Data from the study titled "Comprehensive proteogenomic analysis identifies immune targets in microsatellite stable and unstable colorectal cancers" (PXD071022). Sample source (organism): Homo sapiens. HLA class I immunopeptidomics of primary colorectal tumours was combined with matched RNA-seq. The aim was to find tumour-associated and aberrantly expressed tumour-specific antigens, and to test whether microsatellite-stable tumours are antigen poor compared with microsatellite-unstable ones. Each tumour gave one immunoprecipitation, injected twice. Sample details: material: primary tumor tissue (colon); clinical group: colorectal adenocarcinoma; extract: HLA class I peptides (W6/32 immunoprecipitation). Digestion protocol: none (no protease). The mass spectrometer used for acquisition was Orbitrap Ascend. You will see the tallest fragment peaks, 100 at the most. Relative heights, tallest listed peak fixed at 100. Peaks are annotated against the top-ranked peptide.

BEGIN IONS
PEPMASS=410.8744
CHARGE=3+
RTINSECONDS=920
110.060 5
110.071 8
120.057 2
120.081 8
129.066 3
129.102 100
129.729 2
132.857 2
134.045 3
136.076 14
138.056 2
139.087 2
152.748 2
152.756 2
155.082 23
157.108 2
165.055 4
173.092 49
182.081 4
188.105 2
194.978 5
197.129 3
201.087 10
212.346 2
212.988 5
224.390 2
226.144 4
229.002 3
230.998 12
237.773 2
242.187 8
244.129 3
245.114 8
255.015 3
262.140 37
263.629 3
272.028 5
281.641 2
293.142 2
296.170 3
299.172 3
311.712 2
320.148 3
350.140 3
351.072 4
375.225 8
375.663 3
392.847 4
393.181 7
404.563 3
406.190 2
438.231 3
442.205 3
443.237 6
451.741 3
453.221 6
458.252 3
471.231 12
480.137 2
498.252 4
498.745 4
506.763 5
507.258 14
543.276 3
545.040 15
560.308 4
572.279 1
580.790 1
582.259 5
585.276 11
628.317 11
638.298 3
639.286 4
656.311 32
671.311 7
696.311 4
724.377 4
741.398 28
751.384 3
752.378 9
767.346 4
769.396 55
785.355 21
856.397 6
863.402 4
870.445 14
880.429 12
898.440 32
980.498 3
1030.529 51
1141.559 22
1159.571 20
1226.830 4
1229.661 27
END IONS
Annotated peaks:
| m/z | ion |
|---|---|
| 134.045 | y1 |
| 262.140 | y2 |
| 375.225 | y3 |
| 560.308 | y5 |
| 451.741 | y8 2+ |
| 1030.529 | y9 |
| 1159.571 | y10 |
| 201.087 | b2 |
| 671.311 | b6 |
| 785.355 | b7 |
| 393.181 | b7 2+ |
| 856.397 | b8 |
| 244.129 | y2-H2O |
| 245.114 | y2-NH3 |
| 543.276 | y5-NH3 |
| 506.763 | y9-H2O 2+ |
| 507.258 | y9-NH3 2+ |
| 1141.559 | y10-H2O |
| 767.346 | b7-H2O |
| 173.092 | a2 |
| 299.172 | int NAL |
| 471.231 | int EQRG |
ID: AEQRGENALKD, very high, 99%
Precursor error: +1.1 ppm
Matched intensity: 34%
Bond coverage: 8 of 10
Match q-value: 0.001
Residues whose order the peaks leave open: R4-E6